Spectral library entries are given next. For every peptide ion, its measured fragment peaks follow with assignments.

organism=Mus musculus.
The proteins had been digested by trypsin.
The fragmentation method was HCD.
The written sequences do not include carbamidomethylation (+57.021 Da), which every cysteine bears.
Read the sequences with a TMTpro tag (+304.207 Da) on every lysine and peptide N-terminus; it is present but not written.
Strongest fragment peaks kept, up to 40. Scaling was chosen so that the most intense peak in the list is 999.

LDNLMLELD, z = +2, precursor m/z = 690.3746
120.081 [74]
136.076 [217]
144.102 [188]
159.092 [543]
197.128 [70]
215.139 [118] LE-CO internal
217.137 [56]
243.134 [161] LE internal
247.129 [130] y2
287.124 [152]
305.215 [56] whole tag
355.161 [96]
380.730 [84]
438.759 [112]
446.251 [53]
451.320 [368]
518.224 [79]
526.234 [124]
533.327 [90] b2
538.352 [68]
550.390 [72]
564.404 [63]
639.317 [107]
647.368 [519] b3
665.291 [119]
692.463 [57]
732.456 [84] a4
760.452 [999] b4
764.362 [110]
779.461 [99]
793.510 [82]
863.495 [61] a5
876.512 [172]
880.424 [89]
891.492 [816] b5
893.404 [224]
898.431 [75]
930.568 [61]
1004.577 [184] b6
1133.618 [204] b7
Estimated confidence: confident

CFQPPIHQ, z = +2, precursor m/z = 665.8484
120.081 [87] Imm-F
147.076 [97] y1
156.077 [52]
249.098 [69]
266.125 [70] y2-H2O
280.202 [43]
284.135 [419] y2
308.197 [67] PPI internal
315.174 [28]
370.690 [100]
417.261 [47]
419.216 [64]
437.251 [24] a1
445.256 [73] PPIH internal
463.266 [22]
465.246 [175] b1
494.273 [46] y4
578.817 [73]
584.321 [37] a2
591.325 [423] y5
592.814 [144] b7 2+
601.327 [21]
601.820 [52]
612.314 [154] b2
629.340 [59]
633.900 [133]
656.843 [26] p-H2O 2+
657.336 [52] p-NH3 2+
712.378 [144] a3
740.372 [999] b3
837.425 [77] b4
1019.568 [112] a6
1030.538 [26] b6-NH3
1047.562 [361] b6
1106.657 [22]
1169.553 [75]
1170.553 [105]
1170.655 [33]
1173.562 [29]
1175.570 [34]
Estimated confidence: confident

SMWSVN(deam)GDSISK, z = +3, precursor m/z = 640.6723
154.098 [73]
173.056 [43] N(deam)G internal
173.128 [83]
175.119 [44]
230.170 [44]
288.083 [127] N(deam)GD internal
351.717 [66]
357.104 [109]
375.115 [76] N(deam)GDS internal
392.247 [59] b1
393.235 [100]
402.241 [82]
418.299 [62]
428.773 [42]
451.321 [215] y1
484.324 [186]
523.288 [144] b2
537.349 [49]
538.353 [999] y2
548.373 [79]
565.367 [109]
649.330 [75]
651.437 [141] y3
681.372 [48] a3
709.367 [231] b3
738.469 [120] y4
778.388 [281] b4-H2O
796.399 [366] b4
853.496 [41] y5
867.472 [48] a5
869.443 [71]
877.457 [128] b5-H2O
895.467 [273] b5
916.473 [49]
1017.522 [98]
1025.544 [103] y7
1067.514 [47] b7
1182.543 [45] b8
1251.565 [122] b9-H2O
1269.576 [56] b9
Estimated confidence: fairly confident

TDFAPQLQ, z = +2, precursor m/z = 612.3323
120.081 [23] Imm-F
147.076 [276] y1
198.124 [45] PQ-CO internal
226.118 [398] PQ internal
243.134 [22] y2-NH3
260.161 [169] y2
294.181 [17]
322.176 [10]
339.203 [93] PQL internal
370.204 [12]
406.262 [30] b1
450.235 [11]
468.245 [46] y4-NH3
485.272 [139] y4
521.289 [164] b2
640.362 [38] a3
668.357 [330] b3
711.399 [115] a4
721.384 [22] b4-H2O
738.392 [15]
739.393 [999] b4
836.447 [19] b5
853.474 [25]
936.511 [58] a6
964.505 [308] b6
1049.594 [17] a7
1077.589 [48] b7
Estimated confidence: confident

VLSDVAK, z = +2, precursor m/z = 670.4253
179.170 [27]
230.170 [110]
232.177 [46]
233.180 [97]
305.215 [129] whole tag
376.288 [132] a1
388.289 [22]
404.283 [472] b1
451.321 [251] y1
517.368 [197] b2
522.358 [228] y2
604.400 [86] b3
621.426 [308] y3
661.421 [85] p-H2O 2+
719.427 [452] b4
736.453 [102] y4
776.428 [20]
790.499 [26] a5
818.495 [245] b5
823.485 [267] y5
889.532 [217] b6
907.541 [39]
936.569 [439] y6
1035.637 [95]
1107.671 [85]
1110.681 [99]
1160.698 [26]
1161.690 [67]
1164.703 [23]
1166.702 [19]
1177.717 [94]
1178.598 [23]
1178.709 [625]
1179.603 [31]
1179.708 [999]
1182.719 [271]
1184.612 [23]
1184.726 [351]
1207.704 [20]
1208.703 [23]
Estimated confidence: confident